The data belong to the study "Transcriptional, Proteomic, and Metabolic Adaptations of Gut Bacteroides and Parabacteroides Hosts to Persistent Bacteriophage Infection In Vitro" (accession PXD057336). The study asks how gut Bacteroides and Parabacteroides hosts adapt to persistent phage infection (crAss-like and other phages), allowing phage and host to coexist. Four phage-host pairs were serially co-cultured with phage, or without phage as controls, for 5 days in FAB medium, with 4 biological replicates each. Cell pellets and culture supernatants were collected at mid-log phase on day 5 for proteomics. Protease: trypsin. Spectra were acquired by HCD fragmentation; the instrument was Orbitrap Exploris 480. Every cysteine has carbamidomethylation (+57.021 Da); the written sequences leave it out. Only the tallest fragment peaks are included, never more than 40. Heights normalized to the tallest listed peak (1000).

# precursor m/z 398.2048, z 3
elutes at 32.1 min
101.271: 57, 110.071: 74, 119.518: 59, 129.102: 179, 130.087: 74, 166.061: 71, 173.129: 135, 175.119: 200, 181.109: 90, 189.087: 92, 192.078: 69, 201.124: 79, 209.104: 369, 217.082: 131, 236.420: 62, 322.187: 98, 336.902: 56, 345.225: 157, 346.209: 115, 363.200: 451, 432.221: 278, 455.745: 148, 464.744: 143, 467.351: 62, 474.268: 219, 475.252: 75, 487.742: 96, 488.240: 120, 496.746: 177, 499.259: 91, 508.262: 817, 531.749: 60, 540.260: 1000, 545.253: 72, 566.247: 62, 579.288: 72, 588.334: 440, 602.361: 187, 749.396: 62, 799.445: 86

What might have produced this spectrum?
LSENM[+15.9949]KEAVR
Certainty: 0.99

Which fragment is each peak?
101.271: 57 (unknown), 110.071: 74 (unknown), 119.518: 59 (unknown), 129.102: 179 (unknown), 130.087: 74 (unknown), 166.061: 71 (unknown), 173.129: 135 (a2), 175.119: 200 (y1), 181.109: 90 (unknown), 189.087: 92 (internal SE-CO), 192.078: 69 (unknown), 201.124: 79 (b2), 209.104: 369 (unknown), 217.082: 131 (internal SE), 236.420: 62 (unknown), 322.187: 98 (unknown), 336.902: 56 (unknown), 345.225: 157 (y3), 346.209: 115 (unknown), 363.200: 451 (unknown), 432.221: 278 (y7²⁺), 455.745: 148 (unknown), 464.744: 143 (y8-CH4SO²⁺), 467.351: 62 (unknown), 474.268: 219 (y4), 475.252: 75 (unknown), 487.742: 96 (y8-H2O²⁺), 488.240: 120 (unknown), 496.746: 177 (y8²⁺), 499.259: 91 (unknown), 508.262: 817 (y9-CH4SO²⁺), 531.749: 60 (y9-NH3²⁺), 540.260: 1000 (y9²⁺), 545.253: 72 (unknown), 566.247: 62 (unknown), 579.288: 72 (unknown), 588.334: 440 (unknown), 602.361: 187 (y5), 749.396: 62 (y6), 799.445: 86 (y7-CH4SO)